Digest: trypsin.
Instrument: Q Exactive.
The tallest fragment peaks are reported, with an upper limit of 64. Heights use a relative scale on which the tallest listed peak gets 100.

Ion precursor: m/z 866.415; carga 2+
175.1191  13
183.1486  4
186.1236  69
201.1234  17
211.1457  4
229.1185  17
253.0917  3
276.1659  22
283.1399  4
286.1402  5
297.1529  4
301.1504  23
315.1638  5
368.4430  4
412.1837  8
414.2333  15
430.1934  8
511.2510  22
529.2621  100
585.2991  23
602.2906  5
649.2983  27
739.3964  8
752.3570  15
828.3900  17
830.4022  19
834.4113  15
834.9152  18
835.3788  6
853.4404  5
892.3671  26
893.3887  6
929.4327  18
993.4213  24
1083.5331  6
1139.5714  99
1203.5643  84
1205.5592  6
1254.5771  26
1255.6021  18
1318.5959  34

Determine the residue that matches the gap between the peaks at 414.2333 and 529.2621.
That is a gap of 115.0288, so it matches aspartate (D) (residue mass 115.0269).

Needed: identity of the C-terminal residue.
R, that is, arginine.

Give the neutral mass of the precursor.
Computed: 1730.815 Da. Method: (m/z − 1.00728) × 2.

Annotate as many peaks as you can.
175.1191  y1 +R
276.1659  y2 +T
649.2983  y5 +PM[Oxidation]E
892.3671  y8 +GGE
993.4213  y9 +T
1203.5643  y11 +PL
602.2906  y11++
1318.5959  y12 +D
752.3570  y14++ +GK
229.1185  b2 +VE
286.1402  b3 +G
414.2333  b4 +K
529.2621  b5 +D
739.3964  b7 +PL
1083.5331  b11
585.2991  y5-CH4SO
828.3900  y8-CH4SO
929.4327  y9-CH4SO
1139.5714  y11-CH4SO
511.2510  b5-H2O
201.1234  a2
834.4113  precursor-CH4SO++
183.1486  internal PL-CO
186.1236  internal GK
211.1457  internal PL
301.1504  internal GKD
315.1638  internal EGK
430.1934  internal EGKD
834.9152  precursor-CH4SO++ isotope

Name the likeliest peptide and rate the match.
VEGKDPLTGGEPM[Oxidation]ETR [confident]

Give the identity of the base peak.
That peak, m/z 529.2621, is b5: the first 5 residues (VEGKD), charge 1+.

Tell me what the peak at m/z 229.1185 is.
For m/z 229.1185, the assignment is b2: the first 2 residues (VE), charge 1+.

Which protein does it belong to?
Nitrite oxidoreductase beta subunit (nxrB, U6BKS5), residues 240 to 255.

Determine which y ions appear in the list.
y1, y2, y5, y8, y9, y11, y12 and y14.